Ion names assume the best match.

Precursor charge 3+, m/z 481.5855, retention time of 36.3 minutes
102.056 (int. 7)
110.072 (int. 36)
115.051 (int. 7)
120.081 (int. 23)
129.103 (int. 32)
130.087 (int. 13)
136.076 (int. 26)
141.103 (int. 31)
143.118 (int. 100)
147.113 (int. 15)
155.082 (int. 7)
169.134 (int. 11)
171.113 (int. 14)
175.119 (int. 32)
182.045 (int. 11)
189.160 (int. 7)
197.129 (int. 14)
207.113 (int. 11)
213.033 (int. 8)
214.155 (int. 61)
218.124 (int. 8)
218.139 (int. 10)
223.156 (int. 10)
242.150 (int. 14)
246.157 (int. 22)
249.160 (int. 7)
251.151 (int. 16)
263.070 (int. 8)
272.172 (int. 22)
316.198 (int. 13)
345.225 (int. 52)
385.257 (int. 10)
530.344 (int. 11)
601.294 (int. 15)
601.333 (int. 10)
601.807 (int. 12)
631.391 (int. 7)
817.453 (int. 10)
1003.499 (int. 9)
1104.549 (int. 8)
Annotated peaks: 110.072 (imm. H), 175.119 (y1), 246.157 (y2), 263.070 (b2), 316.198 (y5^2), 345.225 (y3), 530.344 (y4), 631.391 (y5), 817.453 (y7)
Assignment: DM[Oxidation]IHIADTK[Carbamidomethyl]VAR
ID confidence: 90%
Modifications: oxidation on M2 and carbamidomethylation on K9
Molecular formula: C60H103N19O20S
Calculated monoisotopic mass: 1441.7347 Da
Mass error: -0.1 ppm
Matched intensity: 26%
Source protein: Eukaryotic translation initiation factor 3 subunit L (EIF3L, Q9Y262)
Taxon: Homo sapiens
Order taken from the database: D1-M2, I3-I5, A6-D7

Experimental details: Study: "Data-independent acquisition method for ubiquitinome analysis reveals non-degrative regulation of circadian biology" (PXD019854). The sample comes from Homo sapiens. The sample: strain: U2OS; material: cells; treatment: MG132 (proteasome inhibitor); dose: 10 µM; time: 4 h; medium: DMEM with 10% fetal bovine serum; extract: diGly (K-ε-GG) antibody enrichment; fraction: pool P1. Peptides were produced with trypsin as the protease. Fragment spectra were generated by HCD and measured on Q Exactive.